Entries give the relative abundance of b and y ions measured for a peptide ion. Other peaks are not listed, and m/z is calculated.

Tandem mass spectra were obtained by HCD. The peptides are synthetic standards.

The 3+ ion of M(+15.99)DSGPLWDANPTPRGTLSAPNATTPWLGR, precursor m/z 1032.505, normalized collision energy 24
* (175.1190 26) <y1>
* (232.1404 38) <y2>
* (263.0696 307) <b2>
* (350.1017 102) <b3>
* (407.1231 102) <b4>
* (504.1759 26) <b5>
* (556.7960 243) <y10(2+)>
* (592.3146 51) <y11(2+)>
* (617.2599 166) <b6>
* (628.3566 128) <y5>
* (729.4042 77) <y6>
* (803.3392 192) <b7>
* (830.4519 64) <y7>
* (856.8885 26) <b16(2+)>
* (897.9841 307) <y17(2+)>
* (901.4890 51) <y8>
* (913.4305 38) <b17(2+)>
* (918.3662 102) <b8>
* (948.5079 51) <y18(2+)>
* (956.9465 38) <b18(2+)>
* (989.4033 64) <b9>
* (992.4651 128) <b19(2+)>
* (997.0343 999) <y19(2+)>
* (1015.5320 38) <y9>
* (1054.0558 371) <y20(2+)>
* (1089.5743 474) <y21(2+)>
* (1103.4463 141) <b10>
* (1112.5847 487) <y10>
* (1133.5315 38) <b22(2+)>
* (1147.0878 986) <y22(2+)>
* (1183.6218 64) <y11>
* (1240.1274 640) <y23(2+)>
* (1270.6538 102) <y12>
* (1296.6696 51) <y24(2+)>
* (1301.5466 51) <b12>
* (1345.1959 282) <y25(2+)>
* (1373.7067 269) <y26(2+)>
* (1383.7379 13) <y13>
* (1417.2227 166) <y27(2+)>
* (1474.7361 38) <y28(2+)>
* (1983.9229 26) <b19>

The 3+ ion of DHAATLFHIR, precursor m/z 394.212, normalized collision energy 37
* (175.1190 679) <y1>
* (213.1346 450) <y3(2+)>
* (253.0931 999) <b2>
* (286.6688 120) <y4(2+)>
* (288.2030 599) <y2>
* (324.1302 509) <b3>
* (343.2108 30) <y5(2+)>
* (393.7347 40) <y6(2+)>
* (395.1674 280) <b4>
* (425.2619 939) <y3>
* (496.2150 160) <b5>
* (572.3303 719) <y4>
* (609.2991 30) <b6>
* (685.4144 200) <y5>
* (786.4621 110) <y6>
* (857.4992 30) <y7>

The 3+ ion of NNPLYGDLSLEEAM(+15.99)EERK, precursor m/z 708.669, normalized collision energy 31
* (147.1128 290) <y1>
* (229.0931 659) <b2>
* (303.2139 230) <y2>
* (326.1459 200) <b3>
* (390.1895 50) <y6(2+)>
* (432.2565 140) <y3>
* (439.2299 50) <b4>
* (454.7108 80) <y7(2+)>
* (519.2321 60) <y8(2+)>
* (561.2991 180) <y4>
* (575.7740 60) <y9(2+)>
* (619.2901 200) <y10(2+)>
* (659.3148 200) <b6>
* (675.8321 240) <y11(2+)>
* (733.3456 120) <y12(2+)>
* (761.8563 819) <y13(2+)>
* (779.3716 280) <y6>
* (843.3880 999) <y14(2+)>
* (887.4258 60) <b8>
* (899.9300 360) <y15(2+)>
* (908.4142 380) <y7>
* (948.4564 749) <y16(2+)>
* (974.4578 70) <b9>
* (1005.4778 40) <y17(2+)>
* (1037.4568 450) <y8>
* (1087.5419 90) <b10>
* (1150.5409 210) <y9>
* (1237.5729 320) <y10>
* (1522.7053 100) <y13>
* (1685.7687 80) <y14>

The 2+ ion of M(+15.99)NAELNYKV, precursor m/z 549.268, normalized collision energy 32
* (118.0863 150) <y1>
* (246.1812 829) <y2>
* (262.0856 999) <b2>
* (333.1227 490) <b3>
* (409.2445 370) <y3>
* (462.1653 270) <b4>
* (523.2875 490) <y4>
* (575.2494 90) <b5>
* (636.3715 609) <y5>
* (689.2923 130) <b6>
* (765.4141 529) <y6>
* (836.4512 739) <y7>
* (852.3557 110) <b7>
* (950.4942 350) <y8>